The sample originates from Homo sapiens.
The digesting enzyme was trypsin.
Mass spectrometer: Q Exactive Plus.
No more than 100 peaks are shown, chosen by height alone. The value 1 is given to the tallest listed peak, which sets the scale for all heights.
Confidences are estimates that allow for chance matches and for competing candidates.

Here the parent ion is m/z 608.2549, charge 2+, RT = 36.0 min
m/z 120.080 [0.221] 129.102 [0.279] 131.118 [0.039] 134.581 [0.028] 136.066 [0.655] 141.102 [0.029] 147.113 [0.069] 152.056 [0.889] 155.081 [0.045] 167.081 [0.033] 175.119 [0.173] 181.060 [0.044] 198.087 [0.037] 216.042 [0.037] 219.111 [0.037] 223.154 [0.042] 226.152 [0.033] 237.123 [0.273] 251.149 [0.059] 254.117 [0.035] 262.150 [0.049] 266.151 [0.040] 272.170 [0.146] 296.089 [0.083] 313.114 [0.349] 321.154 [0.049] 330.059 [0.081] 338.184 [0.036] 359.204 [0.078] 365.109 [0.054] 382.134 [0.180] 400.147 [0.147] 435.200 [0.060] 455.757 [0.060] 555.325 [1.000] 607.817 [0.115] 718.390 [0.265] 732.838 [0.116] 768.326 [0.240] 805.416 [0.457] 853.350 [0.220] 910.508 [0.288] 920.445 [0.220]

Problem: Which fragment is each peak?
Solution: 175.119 = y1 +R | 272.170 = y2 +P | 359.204 = y3 +S | 555.325 = y5 +PV | 718.390 = y6 +Y | 805.416 = y7 +S | 920.445 = y8 +D | 198.087 = b2-H3PO4 | 313.114 = b3-H3PO4 | 400.147 = b4-H3PO4

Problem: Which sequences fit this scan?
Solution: S[Phospho]QDSYPVSPR
Certainty: very strong

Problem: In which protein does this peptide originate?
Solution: Ran-binding protein 9 (RANBP9, Q96S59), residues 470 to 479.

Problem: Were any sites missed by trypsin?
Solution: The peptide contains none.